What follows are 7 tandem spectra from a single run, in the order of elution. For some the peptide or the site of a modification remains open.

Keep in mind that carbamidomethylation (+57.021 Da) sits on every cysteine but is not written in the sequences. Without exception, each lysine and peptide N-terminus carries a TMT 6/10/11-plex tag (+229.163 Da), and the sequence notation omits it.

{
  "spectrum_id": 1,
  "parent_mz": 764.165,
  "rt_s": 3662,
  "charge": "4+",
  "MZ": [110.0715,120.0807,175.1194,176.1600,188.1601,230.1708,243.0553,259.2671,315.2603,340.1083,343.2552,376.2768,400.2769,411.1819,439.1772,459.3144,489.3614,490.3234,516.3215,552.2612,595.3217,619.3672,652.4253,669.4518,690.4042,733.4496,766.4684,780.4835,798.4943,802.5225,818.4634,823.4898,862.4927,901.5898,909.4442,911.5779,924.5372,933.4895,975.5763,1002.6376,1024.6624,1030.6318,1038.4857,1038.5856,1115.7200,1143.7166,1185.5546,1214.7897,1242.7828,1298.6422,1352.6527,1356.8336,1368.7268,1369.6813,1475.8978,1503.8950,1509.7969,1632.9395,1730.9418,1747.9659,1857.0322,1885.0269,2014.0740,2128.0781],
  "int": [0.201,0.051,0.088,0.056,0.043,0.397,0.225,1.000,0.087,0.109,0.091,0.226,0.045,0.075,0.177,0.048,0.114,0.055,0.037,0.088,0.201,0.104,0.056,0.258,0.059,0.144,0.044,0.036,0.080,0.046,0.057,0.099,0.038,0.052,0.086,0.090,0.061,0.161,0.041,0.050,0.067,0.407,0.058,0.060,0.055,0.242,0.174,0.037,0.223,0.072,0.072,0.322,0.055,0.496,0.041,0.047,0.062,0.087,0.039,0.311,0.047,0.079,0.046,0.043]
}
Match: TNKVEIVNFEDHENTGNYLK picked at isotope +2
Estimated confidence: near certain
Theoretical neutral mass: 3050.6281 Da; Intensity explained: 42%
Ion assignments: 110.07 = imm(H), 120.08 = imm(F), 230.17 = cleaved tag, 376.28 = y1, 489.36 = y2, 652.43 = y3, 766.47 = y4, 802.52 = b3, 823.49 = y5, 901.59 = b4, 924.54 = y6, 1002.64 = a5, 1030.63 = b5, 1038.59 = y7, 1115.72 = a6, 1143.72 = b6, 1214.79 = a7, 1242.78 = b7, 1356.83 = b8, 1475.90 = a9, 1503.90 = b9, 1632.94 = b10, 1730.94 = b11-NH3, 1747.97 = b11, 1857.03 = a12, 1885.03 = b12, 2014.07 = b13

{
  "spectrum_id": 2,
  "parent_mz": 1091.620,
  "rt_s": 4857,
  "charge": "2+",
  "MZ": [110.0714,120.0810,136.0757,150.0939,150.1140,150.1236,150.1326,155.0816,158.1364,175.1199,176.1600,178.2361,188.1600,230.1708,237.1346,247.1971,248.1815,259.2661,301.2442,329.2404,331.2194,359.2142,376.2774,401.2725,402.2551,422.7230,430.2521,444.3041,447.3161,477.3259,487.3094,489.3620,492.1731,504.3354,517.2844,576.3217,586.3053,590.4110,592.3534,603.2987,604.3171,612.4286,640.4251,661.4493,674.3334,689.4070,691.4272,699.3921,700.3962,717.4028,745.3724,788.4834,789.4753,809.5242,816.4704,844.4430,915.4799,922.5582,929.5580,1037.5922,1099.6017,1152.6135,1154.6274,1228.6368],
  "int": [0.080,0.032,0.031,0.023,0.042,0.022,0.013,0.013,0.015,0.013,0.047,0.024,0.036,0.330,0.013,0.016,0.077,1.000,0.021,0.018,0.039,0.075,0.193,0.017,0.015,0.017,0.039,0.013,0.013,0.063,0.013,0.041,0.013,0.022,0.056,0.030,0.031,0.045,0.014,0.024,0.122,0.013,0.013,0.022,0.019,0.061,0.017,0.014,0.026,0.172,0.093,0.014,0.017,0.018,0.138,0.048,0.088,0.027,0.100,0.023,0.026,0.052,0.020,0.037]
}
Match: EASSLVLVDDNFATIK picked at isotope +2
Estimated confidence: near certain
Theoretical neutral mass: 2179.2142 Da; Intensity explained: 44%
Ion assignments: 120.08 = imm(F), 230.17 = cleaved tag, 331.22 = a1, 359.21 = b1, 376.28 = y1, 402.26 = a2, 430.25 = b2, 489.36 = y2, 492.17 = int DDNF, 517.28 = b3, 576.32 = a4, 586.31 = b4-H2O, 590.41 = y3, 604.32 = b4, 661.45 = y4, 689.41 = a5, 699.39 = b5-H2O, 700.40 = b5-H2O iso1, 717.40 = b5, 816.47 = b6, 922.56 = y6, 929.56 = b7, 1037.59 = y7, 1152.61 = y8

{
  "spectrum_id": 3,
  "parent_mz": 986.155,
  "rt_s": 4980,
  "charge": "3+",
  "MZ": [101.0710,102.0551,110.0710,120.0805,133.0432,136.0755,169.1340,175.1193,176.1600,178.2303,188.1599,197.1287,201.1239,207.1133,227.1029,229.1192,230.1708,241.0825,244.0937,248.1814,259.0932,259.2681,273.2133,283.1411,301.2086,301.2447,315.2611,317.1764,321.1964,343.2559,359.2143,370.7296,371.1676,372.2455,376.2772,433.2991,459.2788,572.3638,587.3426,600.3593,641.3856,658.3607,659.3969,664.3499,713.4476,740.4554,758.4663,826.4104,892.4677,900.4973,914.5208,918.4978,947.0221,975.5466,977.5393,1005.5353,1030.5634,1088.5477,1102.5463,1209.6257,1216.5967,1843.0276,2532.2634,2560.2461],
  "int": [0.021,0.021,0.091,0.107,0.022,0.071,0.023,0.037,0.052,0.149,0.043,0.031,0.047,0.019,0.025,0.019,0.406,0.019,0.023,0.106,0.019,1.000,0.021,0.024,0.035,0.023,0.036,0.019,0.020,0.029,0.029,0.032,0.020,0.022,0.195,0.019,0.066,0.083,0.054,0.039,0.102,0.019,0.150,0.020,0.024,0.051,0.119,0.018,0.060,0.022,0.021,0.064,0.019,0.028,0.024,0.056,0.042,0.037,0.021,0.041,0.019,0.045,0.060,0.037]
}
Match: AASLSVCSFGAQGGM[+15.9949]PTRNEVEELLS picked at isotope +1
Estimated confidence: very likely
Theoretical neutral mass: 2954.4317 Da; Intensity explained: 35%
Ion assignments: 101.07 = imm(Q), 102.06 = imm(E), 120.08 = imm(F), 133.04 = imm(C(cam)), 201.12 = y2-H2O, 230.17 = cleaved tag, 273.21 = a1, 301.21 = b1, 372.25 = b2, 459.28 = b3, 572.36 = b4, 641.39 = b5-H2O, 659.40 = b5, 740.46 = b6-H2O, 758.47 = b6, 918.50 = b7, 977.54 = a8, 1005.54 = b8, 1209.63 = b10, 2560.25 = b23-CH4SO

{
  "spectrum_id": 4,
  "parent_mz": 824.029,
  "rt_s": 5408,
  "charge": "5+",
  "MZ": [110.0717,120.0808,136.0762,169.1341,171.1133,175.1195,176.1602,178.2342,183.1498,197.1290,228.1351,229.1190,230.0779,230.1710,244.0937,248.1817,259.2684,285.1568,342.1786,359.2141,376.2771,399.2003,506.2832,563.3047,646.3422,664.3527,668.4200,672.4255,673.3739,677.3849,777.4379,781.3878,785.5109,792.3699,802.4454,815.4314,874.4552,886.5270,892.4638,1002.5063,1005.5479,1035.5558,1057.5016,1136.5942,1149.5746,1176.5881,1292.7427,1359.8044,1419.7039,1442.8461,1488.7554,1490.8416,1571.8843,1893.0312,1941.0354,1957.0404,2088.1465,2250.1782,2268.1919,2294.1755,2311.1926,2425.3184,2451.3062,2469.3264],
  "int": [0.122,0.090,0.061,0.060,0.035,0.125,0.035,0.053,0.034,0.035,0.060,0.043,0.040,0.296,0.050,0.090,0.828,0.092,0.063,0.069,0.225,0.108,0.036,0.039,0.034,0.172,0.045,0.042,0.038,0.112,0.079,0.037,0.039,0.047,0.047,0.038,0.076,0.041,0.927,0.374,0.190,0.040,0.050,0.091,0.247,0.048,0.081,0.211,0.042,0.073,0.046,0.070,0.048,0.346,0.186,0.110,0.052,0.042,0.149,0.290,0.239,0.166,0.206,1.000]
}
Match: EFGTLDIM[+15.9949]IN[+0.9840]NAGLENPVPSHEMPLKDWDK picked at isotope +1
Estimated confidence: long shot
Other candidates: EFGTLDIM[+15.9949]INN[+0.9840]AGLENPVPSHEMPLKDWDK picked at isotope +1 [long shot]; EFGTLDIM[+15.9949]INNAGLEN[+0.9840]PVPSHEMPLKDWDK picked at isotope +1 [long shot]; EFGTLDIMINNAGLENPVPSHEM[+15.9949]PLKDWDK picked at isotope +2 [long shot]
Ion assignments (best match): 110.07 = imm(H), 120.08 = imm(F), 230.17 = cleaved tag, 359.21 = b1, 376.28 = y1, 506.28 = b2, 563.30 = b3, 646.34 = b4-H2O, 664.35 = b4, 677.38 = y3, 777.44 = b5, 892.46 = b6, 1005.55 = b7, 1359.80 = y7, 1490.84 = y8, 1941.04 = y12

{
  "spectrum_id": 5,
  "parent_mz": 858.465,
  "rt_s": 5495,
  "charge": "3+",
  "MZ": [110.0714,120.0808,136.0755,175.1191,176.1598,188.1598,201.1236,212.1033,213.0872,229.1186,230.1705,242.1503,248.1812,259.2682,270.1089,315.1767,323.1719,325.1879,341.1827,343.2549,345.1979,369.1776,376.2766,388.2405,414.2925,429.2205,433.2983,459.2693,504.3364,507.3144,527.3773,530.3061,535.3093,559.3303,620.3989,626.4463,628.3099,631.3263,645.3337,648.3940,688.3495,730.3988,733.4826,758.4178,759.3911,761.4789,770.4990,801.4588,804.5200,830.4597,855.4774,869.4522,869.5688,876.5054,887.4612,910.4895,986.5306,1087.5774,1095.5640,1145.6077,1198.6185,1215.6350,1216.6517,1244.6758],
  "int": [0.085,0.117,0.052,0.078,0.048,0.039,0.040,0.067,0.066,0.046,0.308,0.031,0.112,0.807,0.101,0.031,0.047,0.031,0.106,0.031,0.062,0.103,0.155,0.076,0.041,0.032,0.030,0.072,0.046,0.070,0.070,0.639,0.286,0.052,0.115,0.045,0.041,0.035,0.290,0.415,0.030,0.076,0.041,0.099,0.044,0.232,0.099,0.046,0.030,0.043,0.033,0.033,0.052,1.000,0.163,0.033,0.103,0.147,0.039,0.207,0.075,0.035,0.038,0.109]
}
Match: GTFIIDPDGVIQTVEIN[+0.9840]AGGIGR picked at isotope +1
Estimated confidence: very likely
Theoretical neutral mass: 2571.3747 Da; Intensity explained: 67%
Ion assignments: 120.08 = imm(F), 175.12 = y1, 201.12 = int TV, 213.09 = int DP, 229.12 = int ID, 230.17 = cleaved tag, 242.15 = int IQ, 270.11 = int PDG, 323.17 = y7^2+, 369.18 = int PDGV, 388.24 = b2, 459.27 = y5, 507.31 = a3, 530.31 = y6, 535.31 = b3, 620.40 = a4, 628.31 = y7-NH3, 645.33 = y7, 648.39 = b4, 733.48 = a5, 758.42 = y8, 761.48 = b5, 869.45 = y9-H2O, 876.51 = b6, 887.46 = y9, 986.53 = y10, 1087.58 = y11, 1145.61 = b9, 1198.62 = y12-NH3, 1215.64 = y12, 1244.68 = b10

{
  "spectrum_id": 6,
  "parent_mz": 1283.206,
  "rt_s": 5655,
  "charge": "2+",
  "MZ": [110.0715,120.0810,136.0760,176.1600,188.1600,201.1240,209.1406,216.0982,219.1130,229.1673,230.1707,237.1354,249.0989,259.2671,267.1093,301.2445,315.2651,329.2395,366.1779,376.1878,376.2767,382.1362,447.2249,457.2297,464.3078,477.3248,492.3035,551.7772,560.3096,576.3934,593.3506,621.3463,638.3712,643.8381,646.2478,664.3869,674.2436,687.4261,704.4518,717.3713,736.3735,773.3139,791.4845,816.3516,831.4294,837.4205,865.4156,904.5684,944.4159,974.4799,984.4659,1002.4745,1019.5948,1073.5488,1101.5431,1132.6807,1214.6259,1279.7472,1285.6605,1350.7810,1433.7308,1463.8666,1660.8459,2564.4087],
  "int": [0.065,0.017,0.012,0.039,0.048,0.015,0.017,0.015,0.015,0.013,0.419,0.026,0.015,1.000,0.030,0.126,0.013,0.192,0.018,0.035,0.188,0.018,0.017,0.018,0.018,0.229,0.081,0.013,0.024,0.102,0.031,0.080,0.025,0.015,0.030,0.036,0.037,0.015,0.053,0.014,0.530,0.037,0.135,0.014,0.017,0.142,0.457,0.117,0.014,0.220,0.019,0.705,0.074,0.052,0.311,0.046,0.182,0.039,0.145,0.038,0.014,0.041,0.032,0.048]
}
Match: VYEDEHVLAFLDISQVTK picked at isotope +1
Estimated confidence: near certain
Theoretical neutral mass: 2563.3940 Da; Intensity explained: 78%
Ion assignments: 110.07 = imm(H), 120.08 = imm(F), 136.08 = imm(Y), 201.12 = int IS, 209.14 = int HV-CO, 216.10 = int SQ, 219.11 = int AF, 230.17 = cleaved tag, 237.14 = int HV, 249.10 = int EH-H2O, 267.11 = int EH, 301.24 = a1, 329.24 = b1, 366.18 = int EHV, 376.19 = int FLD, 376.28 = y1, 382.14 = int DEH, 447.22 = int AFLD, 464.31 = a2, 477.32 = y2, 492.30 = b2, 576.39 = y3, 593.35 = a3, 621.35 = b3, 687.43 = y4-NH3, 704.45 = y4, 736.37 = b4, 791.48 = y5, 837.42 = a5, 865.42 = b5, 904.57 = y6, 974.48 = a6, 984.47 = b6-H2O, 1002.47 = b6, 1019.59 = y7, 1073.55 = a7, 1101.54 = b7, 1132.68 = y8, 1214.63 = b8, 1279.75 = y9, 1285.66 = b9, 1350.78 = y10, 1463.87 = y11, 1660.85 = b12, 2564.41 = prec

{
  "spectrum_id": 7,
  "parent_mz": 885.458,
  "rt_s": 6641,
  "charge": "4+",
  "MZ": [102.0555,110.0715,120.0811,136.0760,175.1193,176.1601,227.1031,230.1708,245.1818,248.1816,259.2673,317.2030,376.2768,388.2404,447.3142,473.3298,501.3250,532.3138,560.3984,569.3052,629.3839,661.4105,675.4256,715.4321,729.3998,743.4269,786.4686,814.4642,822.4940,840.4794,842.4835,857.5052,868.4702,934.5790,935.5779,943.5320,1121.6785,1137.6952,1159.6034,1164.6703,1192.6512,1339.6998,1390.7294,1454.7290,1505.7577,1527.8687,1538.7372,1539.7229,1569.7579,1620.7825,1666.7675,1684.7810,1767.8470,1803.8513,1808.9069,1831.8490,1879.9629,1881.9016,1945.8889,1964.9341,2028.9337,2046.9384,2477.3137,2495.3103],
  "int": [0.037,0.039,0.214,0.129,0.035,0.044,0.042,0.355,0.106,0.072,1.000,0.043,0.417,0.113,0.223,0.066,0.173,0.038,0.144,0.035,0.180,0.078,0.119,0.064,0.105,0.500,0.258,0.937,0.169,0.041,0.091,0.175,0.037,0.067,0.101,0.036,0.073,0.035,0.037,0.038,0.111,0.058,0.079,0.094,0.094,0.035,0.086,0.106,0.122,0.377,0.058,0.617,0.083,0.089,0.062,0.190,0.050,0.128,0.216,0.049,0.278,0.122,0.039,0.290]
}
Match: KAFEEEM[+15.9949]DDDFNTANAISVLFDLAK picked at isotope +2
Estimated confidence: very likely
Other candidates: KAFEEEM[+15.9949]DDDFNTAN[+0.9840]AISVLFDLAK picked at isotope +1 [long shot]
Theoretical neutral mass: 3535.8001 Da; Intensity explained: 46%
Ion assignments (best match): 102.06 = imm(E), 120.08 = imm(F), 230.17 = cleaved tag, 376.28 = y1, 447.31 = y2, 532.31 = b5^2+, 560.40 = y3, 675.43 = y4, 822.49 = y5, 934.58 = b4, 935.58 = y6, 1121.68 = y8, 1339.70 = b7, 1390.73 = b8-CH4SO, 1454.73 = b8, 1505.76 = b9-CH4SO, 1569.76 = b9, 1620.78 = b10-CH4SO, 1666.77 = b10-H2O, 1684.78 = b10, 1767.85 = b11-CH4SO, 1803.85 = a11, 1831.85 = b11, 1881.90 = b12-CH4SO, 1945.89 = b12, 2028.93 = b13-H2O, 2046.94 = b13

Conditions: The material is from Bacillus subtilis PY79. Sample details: strain: PY79; material: mature spores; extract: high pH reversed-phase peptide fraction; fraction: 4. Enzyme: trypsin. These spectra were measured on Orbitrap Fusion.